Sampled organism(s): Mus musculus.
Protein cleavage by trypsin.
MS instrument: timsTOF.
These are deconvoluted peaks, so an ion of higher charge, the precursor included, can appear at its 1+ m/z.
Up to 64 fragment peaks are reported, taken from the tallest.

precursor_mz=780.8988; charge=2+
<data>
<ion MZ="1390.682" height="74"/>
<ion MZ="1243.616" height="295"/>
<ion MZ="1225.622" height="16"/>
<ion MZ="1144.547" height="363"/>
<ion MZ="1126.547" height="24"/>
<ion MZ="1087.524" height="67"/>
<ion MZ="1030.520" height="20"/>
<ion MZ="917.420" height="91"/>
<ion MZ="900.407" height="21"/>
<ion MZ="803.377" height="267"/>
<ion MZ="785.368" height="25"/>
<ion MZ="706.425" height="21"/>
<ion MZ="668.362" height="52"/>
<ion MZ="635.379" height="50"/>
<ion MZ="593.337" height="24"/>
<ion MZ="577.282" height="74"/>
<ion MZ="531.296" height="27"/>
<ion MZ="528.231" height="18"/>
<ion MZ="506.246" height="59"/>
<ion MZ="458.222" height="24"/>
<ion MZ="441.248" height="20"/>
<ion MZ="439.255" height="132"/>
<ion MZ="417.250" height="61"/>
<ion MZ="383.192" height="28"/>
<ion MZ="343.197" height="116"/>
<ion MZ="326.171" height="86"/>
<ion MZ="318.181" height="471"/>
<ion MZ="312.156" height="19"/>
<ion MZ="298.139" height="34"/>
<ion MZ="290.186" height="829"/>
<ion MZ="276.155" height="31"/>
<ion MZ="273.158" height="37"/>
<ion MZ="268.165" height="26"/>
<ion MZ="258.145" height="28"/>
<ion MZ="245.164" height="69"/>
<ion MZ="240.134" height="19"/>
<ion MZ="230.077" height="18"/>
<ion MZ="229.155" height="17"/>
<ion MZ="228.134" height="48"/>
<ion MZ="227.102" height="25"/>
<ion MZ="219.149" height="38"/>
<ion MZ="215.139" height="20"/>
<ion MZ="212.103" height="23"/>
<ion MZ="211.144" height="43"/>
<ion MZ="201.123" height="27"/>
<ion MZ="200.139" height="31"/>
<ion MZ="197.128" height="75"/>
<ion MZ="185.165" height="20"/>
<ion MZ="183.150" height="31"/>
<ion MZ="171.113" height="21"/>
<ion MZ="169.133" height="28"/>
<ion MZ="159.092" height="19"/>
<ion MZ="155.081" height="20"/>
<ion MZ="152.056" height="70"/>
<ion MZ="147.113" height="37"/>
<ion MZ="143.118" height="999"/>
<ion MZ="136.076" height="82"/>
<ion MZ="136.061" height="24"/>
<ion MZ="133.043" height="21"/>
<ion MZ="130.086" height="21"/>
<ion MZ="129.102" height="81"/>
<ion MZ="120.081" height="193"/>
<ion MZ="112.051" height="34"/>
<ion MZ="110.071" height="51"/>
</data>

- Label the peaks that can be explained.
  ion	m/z
y1	147.11
y2	276.16
y4	506.25
y5	577.28
y7	803.38
y8	917.42
y10	1087.52
y11	1144.55
y12	1243.62
y13	1390.68
b1	171.11
b2	318.18
b3	417.25
b5	531.30
y1-H2O	129.10
y1-NH3	130.09
y2-H2O	258.15
y7-H2O	785.37
y11-H2O	1126.55
a1	143.12
a2	290.19
internal-LN-CO	200.14
internal-NP	212.10
internal-PE	227.10
internal-LN	228.13
internal-PEA	298.14
internal-PEATE	528.23
imm F	120.08

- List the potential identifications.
  (+57.02)-IFVGGLNPEATEEK
Match probability: 85%

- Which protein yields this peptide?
  Heterogeneous nuclear ribonucleoprotein A/B (Hnrnpab, Q99020), residues 161 to 174.

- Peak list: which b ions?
  b1, b2, b3 and b5.